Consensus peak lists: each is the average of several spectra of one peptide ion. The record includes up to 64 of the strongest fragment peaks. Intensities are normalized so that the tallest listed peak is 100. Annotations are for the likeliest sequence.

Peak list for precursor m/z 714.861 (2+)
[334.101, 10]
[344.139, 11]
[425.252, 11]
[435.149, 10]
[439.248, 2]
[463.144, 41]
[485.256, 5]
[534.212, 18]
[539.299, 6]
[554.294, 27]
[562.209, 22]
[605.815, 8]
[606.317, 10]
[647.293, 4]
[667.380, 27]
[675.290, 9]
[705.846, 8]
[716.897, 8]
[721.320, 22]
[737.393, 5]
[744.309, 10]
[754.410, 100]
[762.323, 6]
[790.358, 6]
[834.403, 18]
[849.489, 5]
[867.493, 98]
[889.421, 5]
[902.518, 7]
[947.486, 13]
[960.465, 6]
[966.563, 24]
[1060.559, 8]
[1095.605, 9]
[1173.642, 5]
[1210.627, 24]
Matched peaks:
* 754.410 = y6
* 867.493 = y7
* 463.144 = b4
* 667.380 = y5
* 554.294 = y4
* 966.563 = y8
* 1210.627 = y10
* 562.209 = b5
* 534.212 = a5
* 425.252 = y3
* 344.139 = int(DEV)
* 606.317 = y10++ isotope
* 334.101 = b3
* 744.309 = b7-H2O
* 435.149 = a4
* 1095.605 = y9
* 675.290 = b6
* 605.815 = y10++
* 705.846 = prec-H2O++
* 762.323 = b7
* 539.299 = y9-H2O++
* 849.489 = y7-H2O
* 737.393 = y6-NH3
* 647.293 = a6
Call: SMDEVLSIEHIR
Confidence in the match: almost certain, 99%
Other candidates: nothing close
Elemental formula: C60H101N17O21S
Monoisotopic mass: 1427.7079 Da
Cleavages seen: 8 of 11
Order not shown by the fragments: S1-M2, H10-R12

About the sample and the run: The specimen is from Zea mays. Which fragmentation method? CID.